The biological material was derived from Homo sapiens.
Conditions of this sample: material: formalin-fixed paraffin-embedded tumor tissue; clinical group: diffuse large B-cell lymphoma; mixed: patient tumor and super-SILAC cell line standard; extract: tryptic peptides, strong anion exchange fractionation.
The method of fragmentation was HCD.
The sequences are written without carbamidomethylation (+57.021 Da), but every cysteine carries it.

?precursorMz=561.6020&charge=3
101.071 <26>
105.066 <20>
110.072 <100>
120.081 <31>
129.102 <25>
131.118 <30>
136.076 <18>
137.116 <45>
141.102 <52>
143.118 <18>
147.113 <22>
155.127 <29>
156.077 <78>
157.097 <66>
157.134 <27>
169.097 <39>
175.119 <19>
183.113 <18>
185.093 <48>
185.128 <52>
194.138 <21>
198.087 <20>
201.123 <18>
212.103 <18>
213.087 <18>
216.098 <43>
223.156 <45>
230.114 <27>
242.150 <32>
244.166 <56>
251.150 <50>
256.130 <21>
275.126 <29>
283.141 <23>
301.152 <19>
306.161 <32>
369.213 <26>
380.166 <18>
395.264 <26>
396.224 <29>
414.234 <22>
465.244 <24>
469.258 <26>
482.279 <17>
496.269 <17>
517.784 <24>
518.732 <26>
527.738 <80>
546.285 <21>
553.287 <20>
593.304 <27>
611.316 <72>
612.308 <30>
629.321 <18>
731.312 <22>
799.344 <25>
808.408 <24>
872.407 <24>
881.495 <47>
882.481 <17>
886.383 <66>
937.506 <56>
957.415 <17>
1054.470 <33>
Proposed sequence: QTAISQPASGNTFSHH
ID confidence: 99%
Mods: none
Precursor neutral mass: 1681.784 Da
Stretches of unproven order: Q1-T2, S5-Q6, G10-F13, S14-H15
Fragment ions:
a1 101.07
imm. H 110.07
imm. F 120.08
y1 156.08
ASG-H2O internal 198.09
b2-H2O 212.10
b2-NH3 213.09
ASG internal 216.10
b2 230.11
PAS internal 256.13
y2-H2O 275.13
b3-H2O 283.14
b3 301.15
y3 380.17
b4-H2O 396.22
b4 414.23
y10-H2O 2+ 518.73
y10 2+ 527.74
b6-H2O 611.32
b6-NH3 612.31
b6 629.32
y7 799.34
y8 886.38
y9 957.42
y10 1054.47